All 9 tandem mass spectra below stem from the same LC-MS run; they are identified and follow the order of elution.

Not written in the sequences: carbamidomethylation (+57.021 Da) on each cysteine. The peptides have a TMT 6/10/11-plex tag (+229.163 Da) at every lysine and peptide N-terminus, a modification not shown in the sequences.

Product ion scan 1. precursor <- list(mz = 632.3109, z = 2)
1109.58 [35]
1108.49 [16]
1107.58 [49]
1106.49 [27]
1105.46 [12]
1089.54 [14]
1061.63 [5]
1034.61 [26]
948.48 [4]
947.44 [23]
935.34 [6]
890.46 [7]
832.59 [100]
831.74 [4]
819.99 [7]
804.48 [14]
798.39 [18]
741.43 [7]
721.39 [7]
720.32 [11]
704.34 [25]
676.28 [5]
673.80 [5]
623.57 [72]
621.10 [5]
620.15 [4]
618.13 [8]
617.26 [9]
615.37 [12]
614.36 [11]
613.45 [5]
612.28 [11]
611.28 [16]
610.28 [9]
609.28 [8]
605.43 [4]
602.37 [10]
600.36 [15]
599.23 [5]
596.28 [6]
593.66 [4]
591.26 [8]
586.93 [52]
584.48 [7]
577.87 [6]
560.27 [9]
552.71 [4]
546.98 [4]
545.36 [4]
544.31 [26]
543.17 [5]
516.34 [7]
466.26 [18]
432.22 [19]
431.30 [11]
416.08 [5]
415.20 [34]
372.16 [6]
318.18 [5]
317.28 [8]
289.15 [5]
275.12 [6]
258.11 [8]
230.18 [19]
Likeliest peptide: SGGLCQPCR (99%)
Interpreted peaks: 289.15 [a1] | 317.28 [b1] | 415.20 [y3-NH3] | 416.08 [y3-NH3 iso1] | 431.30 [b3] | 432.22 [y3] | 516.34 [a4] | 543.17 [y4-NH3] | 544.31 [b4] | 545.36 [b4 iso1] | 560.27 [y4] | 623.57 [p-H2O++] | 704.34 [b5] | 720.32 [y5] | 804.48 [a6] | 832.59 [b6] | 890.46 [y7] | 947.44 [y8] | 948.48 [y8 iso1] | 1061.63 [a8] | 1089.54 [b8]

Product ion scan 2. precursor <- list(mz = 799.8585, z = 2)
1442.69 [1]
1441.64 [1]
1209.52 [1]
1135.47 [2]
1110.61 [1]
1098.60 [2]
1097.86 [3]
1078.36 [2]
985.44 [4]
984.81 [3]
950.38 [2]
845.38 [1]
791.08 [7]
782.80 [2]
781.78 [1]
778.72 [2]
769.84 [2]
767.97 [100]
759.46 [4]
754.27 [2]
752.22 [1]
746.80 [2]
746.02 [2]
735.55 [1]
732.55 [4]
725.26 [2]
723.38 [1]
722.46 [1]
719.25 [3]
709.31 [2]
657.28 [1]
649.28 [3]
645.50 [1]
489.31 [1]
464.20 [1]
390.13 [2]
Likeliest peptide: CVCPVSNAM[Oxidation]CR (90%)
Interpreted peaks: 649.28 [b3] | 754.27 [y6] | 791.08 [p-H2O++] | 845.38 [b5] | 950.38 [y8]

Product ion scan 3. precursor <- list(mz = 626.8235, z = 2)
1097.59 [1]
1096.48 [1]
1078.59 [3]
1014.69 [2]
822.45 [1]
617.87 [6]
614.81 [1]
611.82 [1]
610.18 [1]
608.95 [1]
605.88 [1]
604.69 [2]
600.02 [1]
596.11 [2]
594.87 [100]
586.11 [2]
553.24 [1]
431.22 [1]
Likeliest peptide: ESASLM[Oxidation]VDR (90%)
Interpreted peaks: 617.87 [p-H2O++] | 1078.59 [b8]

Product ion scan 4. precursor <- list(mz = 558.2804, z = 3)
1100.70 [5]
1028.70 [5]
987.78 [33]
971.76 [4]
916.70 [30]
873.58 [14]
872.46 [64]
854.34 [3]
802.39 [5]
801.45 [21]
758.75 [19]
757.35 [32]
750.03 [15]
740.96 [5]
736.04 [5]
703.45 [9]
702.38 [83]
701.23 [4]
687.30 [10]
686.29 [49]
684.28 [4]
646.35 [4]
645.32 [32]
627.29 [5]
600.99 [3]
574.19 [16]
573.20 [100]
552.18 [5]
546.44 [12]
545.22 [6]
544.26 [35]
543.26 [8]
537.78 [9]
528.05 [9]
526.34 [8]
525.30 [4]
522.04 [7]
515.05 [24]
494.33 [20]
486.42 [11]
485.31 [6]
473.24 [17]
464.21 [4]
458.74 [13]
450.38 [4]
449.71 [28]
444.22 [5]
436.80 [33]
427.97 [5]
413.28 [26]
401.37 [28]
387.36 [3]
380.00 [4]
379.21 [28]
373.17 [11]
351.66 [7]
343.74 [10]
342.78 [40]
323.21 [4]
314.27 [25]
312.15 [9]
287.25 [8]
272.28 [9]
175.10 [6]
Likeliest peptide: DGAATGVDAICTHR (99%)
Interpreted peaks: 175.10 [y1] | 287.25 [y4++] | 312.15 [y2] | 379.21 [y6++] | 401.37 [b7++] | 413.28 [y3] | 436.80 [y7++] | 449.71 [b8-H2O++] | 458.74 [b8++] | 473.24 [b3] | 485.31 [b9-H2O++] | 486.42 [y8++] | 494.33 [b9++] | 515.05 [y9++] | 526.34 [b4-H2O] | 544.26 [b4] | 545.22 [b4 iso1] | 573.20 [y4] | 574.19 [y4 iso1] | 600.99 [y11++] | 645.32 [b5] | 646.35 [b5 iso1] | 684.28 [b6-H2O] | 686.29 [y5] | 687.30 [y5 iso1] | 702.38 [b6] | 703.45 [b6 iso1] | 740.96 [b13-H2O++] | 750.03 [b13++] | 757.35 [y6] | 801.45 [b7] | 802.39 [b7 iso1] | 872.46 [y7] | 873.58 [y7 iso1] | 1100.70 [b10]

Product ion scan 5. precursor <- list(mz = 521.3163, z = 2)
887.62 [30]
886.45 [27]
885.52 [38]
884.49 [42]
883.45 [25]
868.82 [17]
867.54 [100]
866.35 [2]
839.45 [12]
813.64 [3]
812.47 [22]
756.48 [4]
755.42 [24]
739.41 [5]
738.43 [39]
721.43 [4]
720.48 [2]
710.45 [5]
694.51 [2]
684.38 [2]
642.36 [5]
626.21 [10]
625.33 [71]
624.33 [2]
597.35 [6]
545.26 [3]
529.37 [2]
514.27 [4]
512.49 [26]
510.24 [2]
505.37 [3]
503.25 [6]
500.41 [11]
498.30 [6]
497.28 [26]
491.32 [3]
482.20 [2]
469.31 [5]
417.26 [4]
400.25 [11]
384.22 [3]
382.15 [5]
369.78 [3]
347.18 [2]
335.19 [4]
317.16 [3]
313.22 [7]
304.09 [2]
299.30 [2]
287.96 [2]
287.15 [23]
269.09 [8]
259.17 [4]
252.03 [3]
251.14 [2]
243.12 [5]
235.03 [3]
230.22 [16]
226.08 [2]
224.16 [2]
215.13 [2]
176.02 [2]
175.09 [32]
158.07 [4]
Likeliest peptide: GPLQLER (99%)
Interpreted peaks: 158.07 [y1-NH3] | 175.09 [y1] | 259.17 [a1] | 287.15 [b1] | 304.09 [y2] | 384.22 [b2] | 400.25 [y3-NH3] | 417.26 [y3] | 469.31 [a3] | 497.28 [b3] | 498.30 [b3 iso1] | 512.49 [p-H2O++] | 545.26 [y4] | 597.35 [a4] | 625.33 [b4] | 626.21 [b4 iso1] | 710.45 [a5] | 721.43 [b5-NH3] | 738.43 [b5] | 739.41 [b5 iso1] | 755.42 [y6] | 756.48 [y6 iso1] | 839.45 [a6] | 867.54 [b6]

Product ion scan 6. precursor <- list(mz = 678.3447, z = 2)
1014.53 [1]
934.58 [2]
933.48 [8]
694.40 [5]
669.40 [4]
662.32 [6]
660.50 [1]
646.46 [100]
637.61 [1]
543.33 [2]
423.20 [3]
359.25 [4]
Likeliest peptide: EAIFQDTM[Oxidation]R (90%)
Interpreted peaks: 359.25 [b1] | 423.20 [y3] | 543.33 [b3] | 662.32 [a4] | 669.40 [p-H2O++] | 933.48 [b6] | 934.58 [b6 iso1]

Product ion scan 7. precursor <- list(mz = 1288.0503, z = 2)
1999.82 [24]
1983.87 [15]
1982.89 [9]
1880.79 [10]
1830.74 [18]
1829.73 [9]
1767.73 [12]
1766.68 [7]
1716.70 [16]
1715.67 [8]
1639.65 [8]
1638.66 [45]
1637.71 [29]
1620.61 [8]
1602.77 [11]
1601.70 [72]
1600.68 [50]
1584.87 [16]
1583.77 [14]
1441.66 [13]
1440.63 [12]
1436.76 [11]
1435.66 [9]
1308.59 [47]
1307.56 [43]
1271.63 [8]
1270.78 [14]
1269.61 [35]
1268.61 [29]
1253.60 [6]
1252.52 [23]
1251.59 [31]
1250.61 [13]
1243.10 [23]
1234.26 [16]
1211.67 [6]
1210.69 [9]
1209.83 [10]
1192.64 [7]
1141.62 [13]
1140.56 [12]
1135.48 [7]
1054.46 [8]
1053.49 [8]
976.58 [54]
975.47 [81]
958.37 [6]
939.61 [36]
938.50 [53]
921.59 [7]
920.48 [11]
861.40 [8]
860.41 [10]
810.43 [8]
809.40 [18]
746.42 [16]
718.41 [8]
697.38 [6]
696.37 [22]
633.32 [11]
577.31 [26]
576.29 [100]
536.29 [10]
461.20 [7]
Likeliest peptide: ACDGINDCGDQSDELCCK (99%)
Interpreted peaks: 461.20 [b2] | 536.29 [y2] | 576.29 [b3] | 577.31 [b3 iso1] | 633.32 [b4] | 696.37 [y3] | 697.38 [y3 iso1] | 718.41 [a5] | 746.42 [b5] | 809.40 [y4] | 810.43 [y4 iso1] | 860.41 [b6] | 920.48 [y5-H2O] | 921.59 [y5-H2O iso1] | 938.50 [y5] | 939.61 [y5 iso1] | 958.37 [b7-NH3] | 975.47 [b7] | 976.58 [b7 iso1] | 1053.49 [y6] | 1135.48 [b8] | 1140.56 [y7] | 1192.64 [b9] | 1250.61 [y8-H2O] | 1251.59 [y8-NH3] | 1252.52 [y8-NH3 iso1] | 1268.61 [y8] | 1307.56 [b10] | 1435.66 [b11] | 1440.63 [y10] | 1441.66 [y10 iso1] | 1600.68 [y11] | 1620.61 [b13-NH3] | 1637.71 [b13] | 1715.67 [y12] | 1766.68 [b14] | 1829.73 [y13] | 1982.89 [y15-NH3] | 1999.82 [y15]

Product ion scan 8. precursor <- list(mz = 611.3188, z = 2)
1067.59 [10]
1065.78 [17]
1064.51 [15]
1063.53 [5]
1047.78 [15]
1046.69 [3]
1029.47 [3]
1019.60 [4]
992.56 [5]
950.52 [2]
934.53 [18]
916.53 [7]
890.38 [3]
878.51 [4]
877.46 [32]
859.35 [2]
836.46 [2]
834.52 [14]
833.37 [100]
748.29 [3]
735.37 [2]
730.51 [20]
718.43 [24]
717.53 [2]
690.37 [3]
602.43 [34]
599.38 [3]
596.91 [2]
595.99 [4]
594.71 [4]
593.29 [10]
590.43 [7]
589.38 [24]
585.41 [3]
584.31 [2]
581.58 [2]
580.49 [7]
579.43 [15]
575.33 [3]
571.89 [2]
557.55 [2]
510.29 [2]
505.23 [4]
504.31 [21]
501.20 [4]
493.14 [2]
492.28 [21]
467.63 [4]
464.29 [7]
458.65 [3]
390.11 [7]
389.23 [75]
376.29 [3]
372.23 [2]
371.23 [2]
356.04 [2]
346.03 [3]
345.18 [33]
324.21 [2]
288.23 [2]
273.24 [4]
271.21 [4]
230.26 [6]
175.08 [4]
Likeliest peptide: DFPEDTLR (99%)
Interpreted peaks: 175.08 [y1] | 271.21 [y2-NH3] | 288.23 [y2] | 345.18 [b1] | 371.23 [y3-H2O] | 372.23 [y3-NH3] | 389.23 [y3] | 390.11 [y3 iso1] | 464.29 [a2] | 492.28 [b2] | 493.14 [b2 iso1] | 504.31 [y4] | 505.23 [y4 iso1] | 589.38 [b3] | 590.43 [b3 iso1] | 602.43 [p-H2O++] | 690.37 [a4] | 718.43 [b4] | 730.51 [y6] | 833.37 [b5] | 834.52 [b5 iso1] | 877.46 [y7] | 878.51 [y7 iso1] | 916.53 [b6-H2O] | 934.53 [b6] | 1029.47 [b7-H2O]

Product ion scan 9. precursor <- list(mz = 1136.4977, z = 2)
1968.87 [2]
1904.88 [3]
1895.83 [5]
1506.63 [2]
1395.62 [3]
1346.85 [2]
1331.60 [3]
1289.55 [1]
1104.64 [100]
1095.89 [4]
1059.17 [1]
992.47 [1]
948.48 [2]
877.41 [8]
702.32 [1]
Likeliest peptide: M[Oxidation]PYECGPSLDVCAQDER (90%)
Interpreted peaks: 877.41 [y7] | 948.48 [y16++] | 992.47 [y8] | 1395.62 [b10] | 1506.63 [y13] | 1895.83 [y16] | 1968.87 [b15]

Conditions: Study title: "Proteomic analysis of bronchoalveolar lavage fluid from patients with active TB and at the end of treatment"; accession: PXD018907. Sample from Homo sapiens. Sample details: material: bronchoalveolar lavage fluid supernatant; mixed groups: active TB pretreatment and end of treatment in one TMT set; extract: albumin and IgG depleted, C18 StageTip fractionated peptides; fraction: fraction 2. Proteins were cut into peptides with trypsin. Instrument and fragmentation method: Orbitrap Fusion Lumos, CID. Expect fragment mass errors of up to 0.5 m/z.